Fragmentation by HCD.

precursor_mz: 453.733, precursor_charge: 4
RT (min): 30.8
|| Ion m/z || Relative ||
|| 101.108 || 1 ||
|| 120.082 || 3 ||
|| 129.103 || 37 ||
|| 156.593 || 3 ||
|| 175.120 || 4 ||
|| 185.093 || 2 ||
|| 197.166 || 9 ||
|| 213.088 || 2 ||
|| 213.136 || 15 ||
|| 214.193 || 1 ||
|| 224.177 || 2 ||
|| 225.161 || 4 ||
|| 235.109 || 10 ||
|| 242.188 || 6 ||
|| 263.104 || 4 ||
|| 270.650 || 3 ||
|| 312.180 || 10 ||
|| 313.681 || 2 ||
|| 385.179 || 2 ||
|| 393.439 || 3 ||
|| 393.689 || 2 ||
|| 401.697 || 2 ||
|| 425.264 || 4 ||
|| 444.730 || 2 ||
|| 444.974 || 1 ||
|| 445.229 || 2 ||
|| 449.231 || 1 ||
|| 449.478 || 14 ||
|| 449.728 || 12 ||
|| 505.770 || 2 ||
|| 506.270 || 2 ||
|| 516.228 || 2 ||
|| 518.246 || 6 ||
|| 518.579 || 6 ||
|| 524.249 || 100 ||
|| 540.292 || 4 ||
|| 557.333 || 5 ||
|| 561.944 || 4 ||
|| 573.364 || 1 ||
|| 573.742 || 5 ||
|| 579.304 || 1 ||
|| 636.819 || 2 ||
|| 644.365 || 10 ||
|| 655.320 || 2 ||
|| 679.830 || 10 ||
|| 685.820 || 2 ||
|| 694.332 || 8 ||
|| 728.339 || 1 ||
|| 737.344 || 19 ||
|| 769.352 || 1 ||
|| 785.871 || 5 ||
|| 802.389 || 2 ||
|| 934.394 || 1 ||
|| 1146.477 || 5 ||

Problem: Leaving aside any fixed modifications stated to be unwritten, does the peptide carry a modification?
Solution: No, nothing to report.

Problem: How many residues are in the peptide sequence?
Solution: Its length is 15 residues.

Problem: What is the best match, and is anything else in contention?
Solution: KIPDGERVDFDDIHR (99%)

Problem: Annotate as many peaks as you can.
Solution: 101.108 -> a1; 120.082 -> imm. F; 156.593 -> y2^2; 175.120 -> y1; 185.093 -> internal PD-CO; 213.088 -> internal PD; 213.136 -> y3^2; 214.193 -> a2; 224.177 -> b2-H2O; 225.161 -> b2-NH3; 235.109 -> internal DF-CO; 242.188 -> b2; 263.104 -> internal DF; 270.650 -> y4^2; 312.180 -> y2; 393.439 -> y13^4; 393.689 -> y13^4 M+1; 401.697 -> y6^2; 425.264 -> y3; 449.231 -> prec-H2O^4; 449.478 -> prec-NH3^4; 449.728 -> prec-NH3^4 M+1; 505.770 -> b9^2; 506.270 -> b9^2 M+1; 524.249 -> y13^3; 540.292 -> y4; 561.944 -> y14^3; 579.304 -> b10^2; 636.819 -> b11^2; 655.320 -> y5; 679.830 -> y11^2; 685.820 -> b12-NH3^2; 694.332 -> b12^2; 728.339 -> y12-H2O^2; 737.344 -> y12^2; 785.871 -> y13^2; 802.389 -> y6